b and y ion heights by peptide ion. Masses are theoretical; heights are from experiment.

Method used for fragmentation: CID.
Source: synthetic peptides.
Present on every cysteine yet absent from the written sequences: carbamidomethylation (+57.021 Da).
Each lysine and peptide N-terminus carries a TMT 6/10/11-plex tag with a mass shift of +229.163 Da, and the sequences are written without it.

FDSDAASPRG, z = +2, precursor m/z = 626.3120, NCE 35
[329.193,5] y3;
[377.239,7] b1;
[416.225,3] y4;
[487.262,4] y5;
[492.266,43] b2;
[558.299,100] y6;
[579.298,9] b3;
[588.796,12] b9²⁺;
[673.326,3] y7;
[694.325,92] b4;
[760.358,36] y8;
[765.362,10] b5;
[836.399,16] b6;
[875.385,11] y9;
[923.431,19] b7

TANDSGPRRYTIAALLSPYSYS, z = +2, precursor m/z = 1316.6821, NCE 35
[516.298,6] b3;
[616.261,8] y5;
[631.325,44] b4;
[703.293,5] y6;
[718.357,3] b5;
[775.378,2] b6;
[781.418,2] b12²⁺;
[816.377,3] y7;
[852.455,6] b14²⁺;
[872.431,1] b7;
[908.997,5] b15²⁺;
[929.461,1] y8;
[958.007,12] y17²⁺;
[965.539,9] b16²⁺;
[1000.499,14] y9;
[1001.523,100] y18²⁺;
[1009.055,9] b17²⁺;
[1028.532,6] b8;
[1057.581,3] b18²⁺;
[1059.037,4] y19²⁺;
[1116.058,3] y20²⁺;
[1139.113,3] b19²⁺;
[1151.577,7] y21²⁺;
[1182.629,6] b20²⁺;
[1184.620,6] y11;
[1264.161,36] b21²⁺;
[1285.667,33] y12;
[1561.828,2] b12;
[1604.832,5] y14;
[1857.986,3] y16;
[1915.007,3] y17

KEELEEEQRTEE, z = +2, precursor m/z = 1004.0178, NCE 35
[534.252,5] y4;
[587.428,23] b1;
[608.845,8] b6²⁺;
[646.286,5] y10²⁺;
[662.310,40] y5;
[673.366,12] b7²⁺;
[716.471,25] b2;
[737.396,7] b8²⁺;
[791.353,24] y6;
[815.446,35] b9²⁺;
[845.513,30] b3;
[865.970,11] b10²⁺;
[920.396,31] y7;
[930.491,100] b11²⁺;
[958.597,15] b4;
[1049.438,5] y8;
[1087.640,34] b5;
[1162.522,24] y9;
[1216.682,31] b6;
[1291.565,12] y10;
[1345.725,47] b7;
[1420.607,12] y11;
[1473.784,7] b8

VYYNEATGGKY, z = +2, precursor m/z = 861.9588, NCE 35
[329.239,68] b1;
[492.302,65] b2;
[539.339,14] y2;
[596.361,24] y3;
[616.311,1] y9²⁺;
[653.382,67] y4;
[655.365,48] b3;
[697.843,1] y10²⁺;
[754.430,68] y5;
[769.408,38] b4;
[771.422,67] b10²⁺;
[825.467,86] y6;
[898.451,82] b5;
[954.509,38] y7;
[969.488,48] b6;
[1068.552,65] y8;
[1070.536,44] b7;
[1127.557,12] b8;
[1184.578,11] b9;
[1231.616,66] y9;
[1394.679,100] y10

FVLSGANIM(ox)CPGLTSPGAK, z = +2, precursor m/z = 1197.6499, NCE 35
[376.276,13] y1;
[377.239,13] b1;
[447.313,4] y2;
[476.307,25] b2;
[504.334,6] y3;
[589.391,37] b3;
[601.387,100] y4;
[676.423,21] b4;
[688.419,46] y5;
[733.445,15] b5;
[789.467,37] y6;
[804.482,27] b6;
[902.551,8] y7;
[903.458,4] y16²⁺;
[918.525,29] b7;
[959.572,13] y8;
[1009.534,2] y18²⁺;
[1031.609,71] b8;
[1056.625,94] y9;
[1178.644,19] b9;
[1216.656,29] y10;
[1338.675,35] b10;
[1363.691,29] y11;
[1476.775,10] y12;
[1492.749,4] b12;
[1590.818,19] y13;
[1605.833,19] b13;
[1661.855,4] y14;
[1706.881,23] b14;
[1718.877,13] y15;
[1793.913,23] b15;
[1805.909,13] y16;
[1918.993,8] y17

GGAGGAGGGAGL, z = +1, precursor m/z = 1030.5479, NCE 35
[287.192,1] b1;
[344.213,11] b2;
[415.250,23] b3;
[431.225,1] y6;
[472.272,26] b4;
[502.262,1] y7;
[529.293,47] b5;
[600.330,55] b6;
[616.305,3] y9;
[657.352,41] b7;
[687.342,2] y10;
[714.373,49] b8;
[744.363,5] y11;
[771.395,100] b9;
[842.432,97] b10;
[899.453,70] b11

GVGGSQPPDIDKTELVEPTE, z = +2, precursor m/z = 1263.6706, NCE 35
[386.260,1] b2;
[443.282,2] b3;
[500.303,2] b4;
[587.335,6] b5;
[687.356,6] y6;
[715.394,29] b6;
[805.451,4] b12²⁺;
[812.446,1] b7;
[816.399,2] y7;
[855.975,2] b13²⁺;
[906.477,2] y14²⁺;
[920.496,11] b14²⁺;
[977.038,34] b15²⁺;
[1024.526,25] b9;
[1026.573,52] b16²⁺;
[1091.094,100] b17²⁺;
[1137.610,3] b10;
[1139.620,4] b18²⁺;
[1190.144,6] b19²⁺;
[1252.637,4] b11;
[1274.704,7] y9;
[1389.731,2] y10;
[1502.815,7] y11;
[1609.895,1] b12;
[1811.948,8] y14

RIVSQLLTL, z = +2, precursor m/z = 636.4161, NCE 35
[233.150,7] y2;
[386.271,2] b1;
[407.261,17] b5²⁺;
[463.803,53] b6²⁺;
[499.355,1] b2;
[520.345,100] b7²⁺;
[570.869,85] b8²⁺;
[598.424,6] b3;
[685.456,2] b4;
[813.514,10] b5;
[926.598,24] b6;
[1039.682,30] b7;
[1140.730,1] b8